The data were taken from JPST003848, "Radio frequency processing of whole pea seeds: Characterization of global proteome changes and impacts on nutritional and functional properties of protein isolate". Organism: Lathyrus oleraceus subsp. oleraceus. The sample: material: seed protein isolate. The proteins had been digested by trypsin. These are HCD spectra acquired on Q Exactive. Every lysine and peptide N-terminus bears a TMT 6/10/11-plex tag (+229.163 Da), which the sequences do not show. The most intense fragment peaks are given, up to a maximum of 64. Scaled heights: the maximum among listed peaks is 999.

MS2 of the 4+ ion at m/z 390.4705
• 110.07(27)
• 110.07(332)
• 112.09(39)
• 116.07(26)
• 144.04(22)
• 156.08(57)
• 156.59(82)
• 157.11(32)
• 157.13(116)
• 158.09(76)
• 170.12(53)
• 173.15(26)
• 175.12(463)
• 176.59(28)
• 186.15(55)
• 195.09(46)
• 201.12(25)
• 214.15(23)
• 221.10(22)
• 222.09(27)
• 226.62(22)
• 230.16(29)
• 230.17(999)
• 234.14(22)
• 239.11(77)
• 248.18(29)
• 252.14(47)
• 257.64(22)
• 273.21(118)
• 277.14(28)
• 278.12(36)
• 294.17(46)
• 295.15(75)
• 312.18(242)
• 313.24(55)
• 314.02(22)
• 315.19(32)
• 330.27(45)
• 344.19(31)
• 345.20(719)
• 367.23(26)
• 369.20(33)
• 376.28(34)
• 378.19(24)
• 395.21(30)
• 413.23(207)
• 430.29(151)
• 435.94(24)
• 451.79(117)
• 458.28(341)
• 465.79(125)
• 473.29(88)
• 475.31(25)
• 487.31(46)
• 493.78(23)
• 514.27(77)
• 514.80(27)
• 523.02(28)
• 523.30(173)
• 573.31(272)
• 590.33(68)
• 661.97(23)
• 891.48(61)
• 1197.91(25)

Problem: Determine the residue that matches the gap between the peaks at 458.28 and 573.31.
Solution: Between the peaks lies a gap of 115.03, matching aspartate (D), for which the residue mass is 115.03.

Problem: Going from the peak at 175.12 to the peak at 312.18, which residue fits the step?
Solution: The interval measures 137.06 and matches histidine (H), residue mass 137.06.

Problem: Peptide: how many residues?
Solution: It has 9 residues.

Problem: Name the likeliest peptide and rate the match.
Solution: DLDKDTTHR - 99%

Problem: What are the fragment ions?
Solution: 110.07 is imm. H, 112.09 is imm. R-NH3, 156.59 is y2^2, 157.11 is y1-H2O, 158.09 is y1-NH3, 175.12 is y1, 221.10 is internal TH-H2O, 230.17 is whole tag, 239.11 is internal TH, 257.64 is y4^2, 294.17 is y2-H2O, 295.15 is y2-NH3, 312.18 is y2, 345.20 is b1, 395.21 is y3-H2O, 413.23 is y3, 430.29 is a2, 458.28 is b2, 465.79 is b4^2, 473.29 is internal DK, 493.78 is y6^2, 514.27 is y4, 523.30 is b5^2, 573.31 is b3

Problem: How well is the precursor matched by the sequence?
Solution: With a calculated m/z of 390.4702, the error comes to +0.8 ppm.

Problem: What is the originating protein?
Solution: ABC transporter E member 2 (KIW84_076911, A0A9D5A1X5, Pisum sativum), residues 78 to 86 (not unique: other genes encoding it, 1).